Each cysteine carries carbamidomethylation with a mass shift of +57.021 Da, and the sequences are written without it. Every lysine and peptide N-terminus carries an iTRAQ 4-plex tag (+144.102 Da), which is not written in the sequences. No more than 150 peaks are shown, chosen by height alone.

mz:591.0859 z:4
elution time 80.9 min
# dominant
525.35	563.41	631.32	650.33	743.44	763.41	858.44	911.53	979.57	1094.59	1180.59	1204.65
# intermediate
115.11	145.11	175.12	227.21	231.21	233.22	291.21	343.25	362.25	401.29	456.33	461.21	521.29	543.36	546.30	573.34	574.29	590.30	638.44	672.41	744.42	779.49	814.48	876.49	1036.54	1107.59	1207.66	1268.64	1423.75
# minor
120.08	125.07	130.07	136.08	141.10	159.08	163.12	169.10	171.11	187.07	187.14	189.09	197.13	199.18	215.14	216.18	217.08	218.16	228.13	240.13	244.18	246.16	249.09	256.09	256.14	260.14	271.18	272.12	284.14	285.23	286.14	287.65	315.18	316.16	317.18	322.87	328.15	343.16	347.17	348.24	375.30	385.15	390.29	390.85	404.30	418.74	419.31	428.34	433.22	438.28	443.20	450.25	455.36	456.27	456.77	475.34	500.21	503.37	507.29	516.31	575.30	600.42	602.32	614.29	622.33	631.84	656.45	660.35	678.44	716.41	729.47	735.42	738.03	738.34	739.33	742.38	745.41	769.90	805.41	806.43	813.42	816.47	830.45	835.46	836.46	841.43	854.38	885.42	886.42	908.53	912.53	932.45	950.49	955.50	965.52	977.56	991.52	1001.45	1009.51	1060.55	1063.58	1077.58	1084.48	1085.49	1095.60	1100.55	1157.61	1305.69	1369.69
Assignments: 291.21 is y1, 563.41 is y2, 678.44 is y3, 779.49 is y4, 908.53 is y5, 979.57 is y6, 244.18 is b1, 343.25 is b2, 456.33 is b3, 543.36 is b4, 656.45 is b5, 525.35 is b4-H2O, 638.44 is b5-H2O, 216.18 is a1, 428.34 is a3, 145.11 is cleaved tag, 115.11 is tag reporter
Call: VVLSLPWSEINAETDKK (prob. 0.90)
Molecular formula: C99[13C]9H177N24[15N]3O31 | Calculated mass: 2360.3317 Da | Matched intensity: 20% | Cleavages seen: 11 of 16 | Source protein: Trigger factor (tig, Q5F915) | Position in protein: 15-31
Likely also present: NNSHQEFTLQATLQPIVK, charge 4, m/z 589.83; its peaks: 503.37 is y3, 600.42 is y4, 854.38 is b6, 1001.45 is b7

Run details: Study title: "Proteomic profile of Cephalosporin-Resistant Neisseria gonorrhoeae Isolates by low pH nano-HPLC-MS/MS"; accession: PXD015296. Source species: Neisseria gonorrhoeae. Conditions of this sample: material: cells; medium: GC agar; time: 20 h growth; extract: whole-cell lysate, tryptic peptides; itraq channels: reference strain ATCC 49226 (114) and three cephalosporin-resistant clinical isolates (115, 116, 117). Peptides were produced with trypsin as the protease. For these measurements the instrument was Q Exactive.